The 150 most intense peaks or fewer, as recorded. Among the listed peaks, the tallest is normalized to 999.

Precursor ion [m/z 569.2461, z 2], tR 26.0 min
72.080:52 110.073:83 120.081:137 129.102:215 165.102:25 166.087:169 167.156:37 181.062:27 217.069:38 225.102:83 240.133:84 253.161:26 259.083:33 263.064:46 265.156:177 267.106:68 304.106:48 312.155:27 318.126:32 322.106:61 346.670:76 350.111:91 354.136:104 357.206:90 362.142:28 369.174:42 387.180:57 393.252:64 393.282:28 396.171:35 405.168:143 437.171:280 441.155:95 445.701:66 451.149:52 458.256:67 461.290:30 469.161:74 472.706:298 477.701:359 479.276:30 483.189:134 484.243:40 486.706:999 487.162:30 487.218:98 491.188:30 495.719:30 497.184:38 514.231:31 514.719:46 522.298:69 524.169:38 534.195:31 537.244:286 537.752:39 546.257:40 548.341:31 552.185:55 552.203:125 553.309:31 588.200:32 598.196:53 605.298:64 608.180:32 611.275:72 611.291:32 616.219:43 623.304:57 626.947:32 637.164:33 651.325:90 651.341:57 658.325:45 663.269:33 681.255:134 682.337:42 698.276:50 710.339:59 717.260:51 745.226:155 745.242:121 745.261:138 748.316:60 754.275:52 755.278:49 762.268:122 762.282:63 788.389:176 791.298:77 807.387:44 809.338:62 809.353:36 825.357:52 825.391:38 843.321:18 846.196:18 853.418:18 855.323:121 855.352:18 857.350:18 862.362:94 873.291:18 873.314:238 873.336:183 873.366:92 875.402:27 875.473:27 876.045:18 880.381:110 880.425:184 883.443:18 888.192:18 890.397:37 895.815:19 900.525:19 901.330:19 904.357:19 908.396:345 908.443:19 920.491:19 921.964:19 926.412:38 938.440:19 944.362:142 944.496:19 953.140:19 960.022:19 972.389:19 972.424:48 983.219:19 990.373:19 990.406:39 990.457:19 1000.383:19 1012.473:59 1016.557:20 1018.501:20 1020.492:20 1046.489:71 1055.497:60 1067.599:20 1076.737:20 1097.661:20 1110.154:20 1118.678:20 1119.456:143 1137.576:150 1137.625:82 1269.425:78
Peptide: M[+15.9949]DSHEEKVF (99%)
Mods: oxidation on M1
Chemical formula: C48H72N12O18S
Calculated monoisotopic mass: 1136.4808 Da
Precursor mass error: -2.8 ppm
Share of listed intensity explained: 33%
Protein: Coatomer subunit delta (ARCN1, P48444)
Fragment annotation:
| m/z | ion |
|---|---|
| 72.080 | immonium V |
| 110.073 | immonium H |
| 120.081 | immonium F |
| 166.087 | y1+ |
| 265.156 | y2+ |
| 322.106 | a3+ |
| 393.252 | y3+ |
| 437.171 | b7++ |
| 469.161 | b4-H2O+ |
| 477.701 | b8-H2O++ |
| 483.189 | internal SHEE |
| 486.706 | b8++ |
| 487.162 | b4+ |
| 487.218 | y8-NH3++ |
| 522.298 | y4+ |
| 598.196 | b5-H2O+ |
| 651.341 | y5+ |
| 681.255 | b6-CH4SO+ |
| 745.242 | b6+ |
| 788.389 | y6+ |
| 855.323 | b7-H2O+ |
| 873.336 | b7+ |
| 972.424 | b8+ |
| 990.457 | y8+ |

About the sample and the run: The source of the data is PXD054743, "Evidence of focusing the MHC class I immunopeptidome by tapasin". The sample analysed here came from Homo sapiens. Sample details: strain: LCL 721.220; material: B-lymphoblast cell line; genotype: HLA-B*44:02 with tapasin; extract: MHC class I immunoaffinity purified peptides, acid eluted; fraction: 2. The peptides were analyzed without enzymatic digestion. Data acquired on TripleTOF 5600.